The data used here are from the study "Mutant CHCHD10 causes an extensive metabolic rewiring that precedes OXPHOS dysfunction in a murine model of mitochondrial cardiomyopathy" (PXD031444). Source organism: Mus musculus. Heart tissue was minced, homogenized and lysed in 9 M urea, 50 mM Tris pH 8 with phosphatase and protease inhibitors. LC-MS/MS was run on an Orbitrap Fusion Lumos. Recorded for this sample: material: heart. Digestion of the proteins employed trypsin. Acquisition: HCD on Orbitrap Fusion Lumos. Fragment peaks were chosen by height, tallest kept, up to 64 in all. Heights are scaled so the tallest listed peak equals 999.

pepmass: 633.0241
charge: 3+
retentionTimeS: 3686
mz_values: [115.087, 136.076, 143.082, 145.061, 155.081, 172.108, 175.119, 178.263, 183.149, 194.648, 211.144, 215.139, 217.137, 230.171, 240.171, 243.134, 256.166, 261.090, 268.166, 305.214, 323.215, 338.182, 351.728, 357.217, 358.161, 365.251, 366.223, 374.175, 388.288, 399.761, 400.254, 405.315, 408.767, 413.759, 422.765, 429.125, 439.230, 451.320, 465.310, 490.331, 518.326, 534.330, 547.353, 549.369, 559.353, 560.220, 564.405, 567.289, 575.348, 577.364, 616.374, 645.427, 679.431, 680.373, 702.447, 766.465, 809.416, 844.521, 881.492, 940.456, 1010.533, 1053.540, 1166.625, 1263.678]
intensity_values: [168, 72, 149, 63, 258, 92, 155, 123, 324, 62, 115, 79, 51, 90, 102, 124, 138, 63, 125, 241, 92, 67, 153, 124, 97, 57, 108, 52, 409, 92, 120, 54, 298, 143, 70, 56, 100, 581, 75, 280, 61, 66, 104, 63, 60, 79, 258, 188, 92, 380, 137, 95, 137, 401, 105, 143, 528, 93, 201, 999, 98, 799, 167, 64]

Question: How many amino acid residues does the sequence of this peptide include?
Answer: Its length is 14 residues.

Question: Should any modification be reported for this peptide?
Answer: Yes, record a TMTpro tag on K3.

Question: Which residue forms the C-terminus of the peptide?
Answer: Arginine (R).

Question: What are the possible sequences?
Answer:
  SGK(tmtpro)GPILMELQTYR: very high, 99%

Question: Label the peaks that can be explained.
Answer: [(136.08, "Imm-Y"), (145.06, "b2"), (155.08, "int GP"), (175.12, "y1"), (183.15, "int PI-CO"), (211.14, "int PI"), (215.14, "int EL-CO"), (243.13, "int EL"), (261.09, "int ME"), (268.17, "int GPI"), (305.21, "cleaved tag"), (338.18, "y2"), (357.22, "b5-H2O²⁺"), (366.22, "b5²⁺"), (374.18, "int LME"), (413.76, "b6-H2O²⁺"), (422.77, "b6²⁺"), (439.23, "y3"), (490.33, "int GK(tmtpro)"), (547.35, "int GK(tmtpro)G"), (549.37, "a3"), (559.35, "b3-H2O"), (567.29, "y4"), (577.36, "b3"), (616.37, "b4-H2O"), (680.37, "y5"), (809.42, "y6"), (844.52, "b6"), (940.46, "y7"), (1053.54, "y8"), (1166.63, "y9"), (1263.68, "y10")]

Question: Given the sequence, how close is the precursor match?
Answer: Compared with the calculated m/z (633.0227), the error amounts to +2.2 ppm.